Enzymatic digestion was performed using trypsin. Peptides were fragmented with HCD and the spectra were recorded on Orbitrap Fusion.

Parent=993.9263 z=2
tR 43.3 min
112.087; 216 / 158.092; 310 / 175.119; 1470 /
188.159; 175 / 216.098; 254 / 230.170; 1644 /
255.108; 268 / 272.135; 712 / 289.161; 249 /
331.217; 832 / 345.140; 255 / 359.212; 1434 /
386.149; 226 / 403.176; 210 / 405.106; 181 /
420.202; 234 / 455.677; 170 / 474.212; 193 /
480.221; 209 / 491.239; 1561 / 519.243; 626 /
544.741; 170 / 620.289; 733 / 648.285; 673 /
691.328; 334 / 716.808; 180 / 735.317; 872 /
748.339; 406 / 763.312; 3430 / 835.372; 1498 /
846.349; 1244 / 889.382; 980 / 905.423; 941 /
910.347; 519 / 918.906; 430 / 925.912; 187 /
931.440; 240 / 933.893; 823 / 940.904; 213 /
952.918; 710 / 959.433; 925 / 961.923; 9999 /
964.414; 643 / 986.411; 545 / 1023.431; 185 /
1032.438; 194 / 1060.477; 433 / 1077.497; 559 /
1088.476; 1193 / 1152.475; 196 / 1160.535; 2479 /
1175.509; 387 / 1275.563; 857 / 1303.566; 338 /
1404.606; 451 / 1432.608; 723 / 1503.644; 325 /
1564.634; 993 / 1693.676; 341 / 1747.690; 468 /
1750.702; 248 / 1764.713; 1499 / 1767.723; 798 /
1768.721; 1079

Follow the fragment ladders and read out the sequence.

Converting the precursor at m/z 993.9263 (2+) to neutral mass gives 1985.838 Da.

From a start of water plus a proton (19.018), the y ions read from the C-terminal end:
y1 175.119: +156.101 = R
y2 289.161: +114.042 = N
y3 420.202: +131.041 = M
y4 491.239: +71.037 = A
y6 748.339: +257.100 = a gap that fits A + W, or C(+57.02) + P, or E + Q (order open)
y7 835.372: +87.033 = S
y8 964.414: +129.042 = E
y9 1077.497: +113.083 = L/I
MH+ - last y ion: 909.35 = an unresolved gap

The b series is read from the N-terminus and starts from a proton (1.007):
b1 359.212: +358.205 = E with the terminal +229.16
b2 519.243: +160.031 = C(+57.02)
b3 648.285: +129.042 = E
b4 763.312: +115.027 = D
b5 910.347: +147.035 = M(+15.99)
b6 1023.431: +113.084 = L/I
b7 1152.475: +129.044 = E

These singly charged ions give only part of the sequence: [TMT6plex]-EC[Carbamidomethyl]EDM[Oxidation]LES{257.100}AMNR. L is written for L/I.

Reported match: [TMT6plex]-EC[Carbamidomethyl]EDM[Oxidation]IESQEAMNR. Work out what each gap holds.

QE accounts for the 257.100 gap (calc. 257.101).
Total: 1985.833 Da calculated, 1985.838 Da from the precursor.

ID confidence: high, 99%
Assignments:
175.119  y1
289.161  y2
420.202  y3
491.239  y4
748.339  y6
835.372  y7
964.414  y8
1077.497  y9
359.212  b1
519.243  b2
648.285  b3
763.312  b4
910.347  b5
1023.431  b6
1152.475  b7
158.092  y1-NH3
272.135  y2-NH3
403.176  y3-NH3
474.212  y4-NH3
1060.477  y9-NH3
1160.535  y10-CH4SO
1275.563  y11-CH4SO
1404.606  y12-CH4SO
1564.634  y13-CH4SO
846.349  b5-CH4SO
959.433  b6-CH4SO
1088.476  b7-CH4SO
1175.509  b8-CH4SO
1303.566  b9-CH4SO
1432.608  b10-CH4SO
1503.644  b11-CH4SO
331.217  a1
735.317  a4
961.923  parent-CH4SO^2+
345.140  ESQ internal
405.106  C[Carbamidomethyl]ED internal
112.087  R-NH3 immonium
230.170  whole tag